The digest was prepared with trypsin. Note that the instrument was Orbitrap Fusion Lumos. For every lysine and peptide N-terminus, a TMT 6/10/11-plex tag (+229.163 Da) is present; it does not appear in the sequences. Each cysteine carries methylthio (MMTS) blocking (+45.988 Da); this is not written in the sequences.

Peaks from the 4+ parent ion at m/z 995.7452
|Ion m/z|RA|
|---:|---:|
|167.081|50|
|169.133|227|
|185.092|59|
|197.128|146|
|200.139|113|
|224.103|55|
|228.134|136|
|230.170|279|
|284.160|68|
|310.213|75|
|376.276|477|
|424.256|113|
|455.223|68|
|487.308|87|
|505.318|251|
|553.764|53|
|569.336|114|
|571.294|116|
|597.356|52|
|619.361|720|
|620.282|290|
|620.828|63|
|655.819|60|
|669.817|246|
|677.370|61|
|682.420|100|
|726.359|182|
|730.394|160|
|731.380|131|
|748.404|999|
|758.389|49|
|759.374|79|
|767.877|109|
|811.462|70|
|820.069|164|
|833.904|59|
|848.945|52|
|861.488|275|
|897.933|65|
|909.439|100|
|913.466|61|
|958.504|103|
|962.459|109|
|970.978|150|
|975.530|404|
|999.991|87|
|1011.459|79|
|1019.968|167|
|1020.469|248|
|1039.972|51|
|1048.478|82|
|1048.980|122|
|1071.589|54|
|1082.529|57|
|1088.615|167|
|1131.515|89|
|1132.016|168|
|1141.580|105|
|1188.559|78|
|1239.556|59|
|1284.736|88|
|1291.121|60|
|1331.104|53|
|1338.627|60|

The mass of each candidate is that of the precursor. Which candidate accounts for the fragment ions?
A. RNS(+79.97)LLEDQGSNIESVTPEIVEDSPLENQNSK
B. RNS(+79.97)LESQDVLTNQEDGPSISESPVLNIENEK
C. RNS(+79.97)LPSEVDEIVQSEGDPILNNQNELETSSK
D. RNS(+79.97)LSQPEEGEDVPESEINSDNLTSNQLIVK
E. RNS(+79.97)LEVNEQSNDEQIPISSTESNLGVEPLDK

B.

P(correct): 0.98
Fragment annotation: 376.28 -> y(1) +K, 505.32 -> y(2) +E, 619.36 -> y(3) +N, 748.40 -> y(4) +E, 861.49 -> y(5) +I, 975.53 -> y(6) +N, 1088.62 -> y(7) +L, 1284.74 -> y(9) +PV, 909.44 -> b(5), 455.22 -> b(5)²⁺, 1239.56 -> b(8) +SQD, 620.28 -> b(8)²⁺, 1338.63 -> b(9) +V, 669.82 -> b(9)²⁺, 726.36 -> b(10)²⁺ +L, 833.90 -> b(12)²⁺ +TN, 897.93 -> b(13)²⁺ +Q, 962.46 -> b(14)²⁺ +E, 1019.97 -> b(15)²⁺ +D, 1048.48 -> b(16)²⁺ +G, 487.31 -> y(2)-H2O, 730.39 -> y(4)-H2O, 731.38 -> y(4)-NH3, 958.50 -> y(6)-NH3, 1071.59 -> y(7)-NH3, 569.34 -> b(3)-H3PO4, 682.42 -> b(4)-H3PO4, 811.46 -> b(5)-H3PO4, 553.76 -> b(7)-H2O²⁺, 1141.58 -> b(8)-H3PO4, 571.29 -> b(8)-H3PO4²⁺, 620.83 -> b(9)-H3PO4²⁺, 677.37 -> b(10)-H3PO4²⁺, 767.88 -> b(11)-H2O²⁺, 848.95 -> b(13)-H3PO4²⁺, 913.47 -> b(14)-H3PO4²⁺, 970.98 -> b(15)-H3PO4²⁺, 1011.46 -> b(15)-NH3²⁺, 1039.97 -> b(16)-NH3²⁺, 1131.52 -> b(18)-H2O²⁺, 1132.02 -> b(18)-NH3²⁺, 1188.56 -> b(19)-NH3²⁺, 167.08 -> internal-PS-H2O, 169.13 -> internal-PV-CO, 185.09 -> internal-PS, 197.13 -> internal-PV, 200.14 -> internal-LN-CO, 228.13 -> internal-LN, 284.16 -> internal-SPV, 310.21 -> internal-PVL, 424.26 -> internal-PVLN, 230.17 -> intact tag, 1020.47 -> b(15)²⁺ 13C, 1048.98 -> b(16)²⁺ 13C